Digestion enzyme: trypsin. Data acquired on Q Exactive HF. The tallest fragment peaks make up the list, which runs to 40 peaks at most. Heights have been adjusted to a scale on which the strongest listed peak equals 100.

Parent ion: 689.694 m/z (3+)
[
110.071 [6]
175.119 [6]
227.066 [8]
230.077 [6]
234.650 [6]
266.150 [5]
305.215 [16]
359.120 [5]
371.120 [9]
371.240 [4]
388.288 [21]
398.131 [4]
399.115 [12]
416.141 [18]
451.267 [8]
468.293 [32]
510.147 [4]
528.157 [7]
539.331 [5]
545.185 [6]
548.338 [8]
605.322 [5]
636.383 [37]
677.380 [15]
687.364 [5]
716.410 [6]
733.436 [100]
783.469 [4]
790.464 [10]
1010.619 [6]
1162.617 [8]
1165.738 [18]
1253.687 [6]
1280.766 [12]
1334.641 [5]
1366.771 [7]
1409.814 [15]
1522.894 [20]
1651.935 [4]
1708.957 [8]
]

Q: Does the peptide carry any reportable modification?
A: Yes, it bears acetylation on the N-terminus and a TMTpro tag on K9.

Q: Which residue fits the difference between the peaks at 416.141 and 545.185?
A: For a gap of 129.044, the match is glutamate (E), with residue mass 129.043.

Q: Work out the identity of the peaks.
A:
* 175.119 = y(1)
* 227.066 = b(2)-H2O
* 230.077 = internal DN
* 234.650 = y(4)²⁺
* 266.150 = internal PPA
* 305.215 = whole tag
* 359.120 = b(3)
* 371.240 = y(3)
* 398.131 = b(4)-H2O
* 399.115 = b(4)-NH3
* 416.141 = b(4)
* 451.267 = y(4)-NH3
* 468.293 = y(4)
* 528.157 = b(5)-NH3
* 539.331 = y(5)
* 545.185 = b(5)
* 548.338 = internal DK[TMTpro]
* 636.383 = y(6)
* 677.380 = internal EDK[TMTpro]
* 716.410 = y(7)-NH3
* 733.436 = y(7)
* 790.464 = internal LEDK[TMTpro]
* 1165.738 = y(8)
* 1280.766 = y(9)
* 1334.641 = b(9)
* 1409.814 = y(10)
* 1522.894 = y(11)
* 1651.935 = y(12)
* 1708.957 = y(13)

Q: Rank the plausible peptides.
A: [Acetyl]-SDNGELEDK[TMTpro]PPAPPVR (0.99)